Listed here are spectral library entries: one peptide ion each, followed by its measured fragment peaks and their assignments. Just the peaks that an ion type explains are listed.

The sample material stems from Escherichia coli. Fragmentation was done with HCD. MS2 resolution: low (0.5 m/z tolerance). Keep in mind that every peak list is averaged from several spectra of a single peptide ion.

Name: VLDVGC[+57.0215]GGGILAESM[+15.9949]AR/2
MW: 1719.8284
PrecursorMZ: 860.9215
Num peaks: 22
213.21 376 b(2)
246.21 103 y(2)
328.32 999 b(3)
393.25 91 y(3)
399.29 109 a(4)
480.42 199 y(4)
484.33 127 b(5)
609.37 140 y(5)
616.31 309 a(6)
680.29 435 y(6)
681.36 134 y(6)+i
793.47 527 y(7)
794.43 230 y(7)+i
906.44 157 y(8)
963.52 173 y(9)
1020.57 147 y(10)
1077.57 566 y(11)
1078.68 194 y(11)+i
1237.63 241 y(12)
1238.65 143 y(12)+i
1294.65 540 y(13)
1295.66 423 y(13)+i
Match probability: 0.99